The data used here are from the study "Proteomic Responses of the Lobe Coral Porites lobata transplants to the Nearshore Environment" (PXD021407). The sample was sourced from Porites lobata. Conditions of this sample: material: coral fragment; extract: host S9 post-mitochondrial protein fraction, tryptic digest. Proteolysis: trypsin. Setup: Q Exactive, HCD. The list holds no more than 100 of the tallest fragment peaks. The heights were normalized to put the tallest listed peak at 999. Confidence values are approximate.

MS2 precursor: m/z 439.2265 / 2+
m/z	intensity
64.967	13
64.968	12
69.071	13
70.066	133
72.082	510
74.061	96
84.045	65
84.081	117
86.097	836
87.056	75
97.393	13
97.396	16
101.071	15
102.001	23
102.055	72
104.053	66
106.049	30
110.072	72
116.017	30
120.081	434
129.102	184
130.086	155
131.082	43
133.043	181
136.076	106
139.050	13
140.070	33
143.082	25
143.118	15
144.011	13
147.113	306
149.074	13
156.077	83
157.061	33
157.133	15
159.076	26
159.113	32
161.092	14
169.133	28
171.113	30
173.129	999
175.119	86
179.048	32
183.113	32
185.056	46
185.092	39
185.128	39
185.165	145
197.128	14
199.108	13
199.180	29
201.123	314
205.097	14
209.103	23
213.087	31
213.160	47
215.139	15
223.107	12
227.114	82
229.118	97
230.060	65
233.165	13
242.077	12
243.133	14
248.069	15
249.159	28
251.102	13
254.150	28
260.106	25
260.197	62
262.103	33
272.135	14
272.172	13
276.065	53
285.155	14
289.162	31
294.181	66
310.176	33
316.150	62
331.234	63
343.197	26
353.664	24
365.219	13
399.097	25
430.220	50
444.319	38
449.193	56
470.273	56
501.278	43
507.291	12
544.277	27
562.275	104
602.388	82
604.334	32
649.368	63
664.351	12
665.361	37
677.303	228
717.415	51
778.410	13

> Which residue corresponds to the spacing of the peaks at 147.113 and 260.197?
Gap of 113.084 observed, consistent with residue mass 113.084 for leucine or isoleucine (L/I).

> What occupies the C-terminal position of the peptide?
The residue is lysine (K).

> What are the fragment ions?
147.113 -> y1 +K, 260.197 -> y2 +L, 331.234 -> y3 +A, 444.319 -> y4 +L, 602.388 -> y6 +GT, 717.415 -> y7 +D, 276.065 -> b2 +C(cam)D, 129.102 -> y1-H2O, 130.086 -> y1-NH3, 133.043 -> a1, 248.069 -> a2, 430.220 -> parent-H2O 2+, 343.197 -> internal GTLA, 74.061 -> T immonium, 84.081 -> K-NH3 immonium, 86.097 -> L/I immonium

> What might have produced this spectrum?
C(cam)DGTLALK (confidence 99%)

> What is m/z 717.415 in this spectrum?
Assignment for m/z 717.415: y7, i.e. the last 7 residues (DGTLALK), charge 1+.

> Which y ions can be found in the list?
y1, y2, y3, y4, y6 and y7.

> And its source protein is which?
Uncharacterized protein (PLOB_00044706, A0ABN8PKG7), residues 152 to 159.